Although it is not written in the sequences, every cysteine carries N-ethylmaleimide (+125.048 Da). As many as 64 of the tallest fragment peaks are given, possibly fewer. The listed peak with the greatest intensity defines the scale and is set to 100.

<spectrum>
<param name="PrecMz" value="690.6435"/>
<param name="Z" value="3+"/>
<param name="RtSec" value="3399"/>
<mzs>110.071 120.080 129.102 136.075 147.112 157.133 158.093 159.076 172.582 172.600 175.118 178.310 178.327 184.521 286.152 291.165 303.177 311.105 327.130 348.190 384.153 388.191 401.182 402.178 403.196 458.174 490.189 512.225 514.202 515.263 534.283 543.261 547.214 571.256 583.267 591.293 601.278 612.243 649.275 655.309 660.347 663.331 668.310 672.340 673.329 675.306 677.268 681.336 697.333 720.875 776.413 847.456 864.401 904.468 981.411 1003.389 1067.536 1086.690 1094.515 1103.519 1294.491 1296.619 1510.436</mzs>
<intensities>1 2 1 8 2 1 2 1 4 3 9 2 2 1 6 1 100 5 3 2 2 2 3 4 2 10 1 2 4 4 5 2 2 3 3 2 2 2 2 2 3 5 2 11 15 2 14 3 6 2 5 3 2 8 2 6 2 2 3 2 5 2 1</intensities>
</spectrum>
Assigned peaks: 147.112 -> y1 +K, 291.165 -> y3 +SG, 348.190 -> y4 +G, 534.283 -> y6 +SV, 663.331 -> y7 +E, 776.413 -> y8 +L, 847.456 -> y9 +A, 904.468 -> y10 +G, 1067.536 -> y11 +Y, 1296.619 -> y14 +GGD, 697.333 -> y15 2+ +P, 514.202 -> b5, 677.268 -> b6 +Y, 1003.389 -> b10, 612.243 -> b12 2+ +YG, 1294.491 -> b13 +A, 129.102 -> y1-H2O, 583.267 -> y12-NH3 2+, 649.275 -> a6, 327.130 -> int(PGGD), 490.189 -> int(PGGDY), 547.214 -> int(PGGDYG), 110.071 -> imm. H, 120.080 -> imm. F, 136.075 -> imm. Y
Suggested sequence: HGN(+0.98)GFYPGGDYGALESVGSGK (fairly high)
PTMs: deamidation on N3; Precursor mass error: -1.9 ppm; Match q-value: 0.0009; Precursor neutral mass: 2068.909 Da; Order taken from the database: H1-F5, G8-D10, S16-V17, S19-G20

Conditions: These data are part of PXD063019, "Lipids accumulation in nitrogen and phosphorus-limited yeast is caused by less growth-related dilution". Species listed for the study: Yarrowia lipolytica and Rhodotorula toruloides. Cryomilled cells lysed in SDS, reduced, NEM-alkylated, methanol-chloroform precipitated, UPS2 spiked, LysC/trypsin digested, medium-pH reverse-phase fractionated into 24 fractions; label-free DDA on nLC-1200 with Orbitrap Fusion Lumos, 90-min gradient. Sample details: strain: IFO0880; material: cells; method: label-free data-dependent acquisition, Orbitrap Fusion Lumos. The peptides come from proteins digested with trypsin. Fragmentation method: HCD.